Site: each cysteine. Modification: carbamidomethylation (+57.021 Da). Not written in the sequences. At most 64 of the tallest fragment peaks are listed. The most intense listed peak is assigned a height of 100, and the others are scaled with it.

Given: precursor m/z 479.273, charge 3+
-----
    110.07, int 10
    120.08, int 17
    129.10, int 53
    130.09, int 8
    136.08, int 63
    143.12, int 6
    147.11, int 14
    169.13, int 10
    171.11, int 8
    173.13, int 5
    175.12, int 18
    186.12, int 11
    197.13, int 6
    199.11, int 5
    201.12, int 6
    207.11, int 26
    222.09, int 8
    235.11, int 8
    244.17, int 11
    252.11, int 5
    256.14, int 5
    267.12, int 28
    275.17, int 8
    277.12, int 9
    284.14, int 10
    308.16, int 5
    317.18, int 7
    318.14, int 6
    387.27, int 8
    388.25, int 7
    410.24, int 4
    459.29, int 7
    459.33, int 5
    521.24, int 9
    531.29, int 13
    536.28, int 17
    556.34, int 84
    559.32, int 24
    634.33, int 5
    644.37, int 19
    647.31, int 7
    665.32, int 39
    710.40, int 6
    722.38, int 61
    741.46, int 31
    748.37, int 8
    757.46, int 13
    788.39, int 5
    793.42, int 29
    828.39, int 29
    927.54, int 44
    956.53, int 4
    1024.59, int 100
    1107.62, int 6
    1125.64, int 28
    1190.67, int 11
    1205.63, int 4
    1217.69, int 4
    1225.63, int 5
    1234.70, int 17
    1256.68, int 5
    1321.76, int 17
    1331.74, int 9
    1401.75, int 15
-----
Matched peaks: 147.11 -> y1 +K, 275.17 -> y3 +GA, 388.25 -> y4 +L, 459.29 -> y5 +A, 556.34 -> y6 +P, 741.46 -> y8 +GK, 927.54 -> y9 +W, 1024.59 -> y10 +P, 1125.64 -> y11 +T, 1321.76 -> y13 +PV, 129.10 -> y1-H2O, 130.09 -> y1-NH3, 201.12 -> y2-NH3, 1107.62 -> y11-H2O, 410.24 -> int(PALGA)
Matches:
* NPVTPWGKPALGAK - 0.99
Mods: none | Share of listed intensity explained: 39% | Cleavages seen: 10 of 13 | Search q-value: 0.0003 | Residues the ladder does not order: P2-V3, G7-K8, G12-A13

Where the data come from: Protease for the digest: trypsin. Acquired on Orbitrap Exploris 480.